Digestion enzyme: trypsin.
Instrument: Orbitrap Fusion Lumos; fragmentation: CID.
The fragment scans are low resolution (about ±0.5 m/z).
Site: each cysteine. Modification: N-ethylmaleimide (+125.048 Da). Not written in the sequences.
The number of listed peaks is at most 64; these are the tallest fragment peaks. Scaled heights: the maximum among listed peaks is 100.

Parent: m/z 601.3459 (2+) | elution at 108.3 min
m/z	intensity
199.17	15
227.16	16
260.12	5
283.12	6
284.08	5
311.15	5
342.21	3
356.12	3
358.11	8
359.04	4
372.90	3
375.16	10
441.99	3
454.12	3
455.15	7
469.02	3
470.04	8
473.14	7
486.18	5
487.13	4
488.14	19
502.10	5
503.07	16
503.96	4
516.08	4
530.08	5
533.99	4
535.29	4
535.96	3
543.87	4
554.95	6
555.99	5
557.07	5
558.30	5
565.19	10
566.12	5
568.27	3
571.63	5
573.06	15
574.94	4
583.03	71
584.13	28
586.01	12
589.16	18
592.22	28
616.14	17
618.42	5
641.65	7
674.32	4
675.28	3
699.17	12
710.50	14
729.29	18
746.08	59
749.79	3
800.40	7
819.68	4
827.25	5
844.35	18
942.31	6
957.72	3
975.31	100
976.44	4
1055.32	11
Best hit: IIMDILQDLK
Certainty: 99%
Modifications: none
Chemical formula: C54H96N12O16S
Calculated monoisotopic mass: 1200.6788 Da
Explained peaks: 260.12: y2 +LK | 375.16: y3 +D | 503.07: y4 +Q | 616.14: y5 +L | 729.29: y6 +I | 844.35: y7 +D | 975.31: y8 +M | 488.14: y8 2+ | 227.16: b2 +II | 358.11: b3 +M | 473.14: b4 +D | 586.01: b5 +I | 699.17: b6 +L | 942.31: b8 +QD | 1055.32: b9 +L | 455.15: b4-H2O | 568.27: b5-H2O | 199.17: a2 | 592.22: parent-H2O 2+ | 503.96: y4 M+1 | 976.44: y8 M+1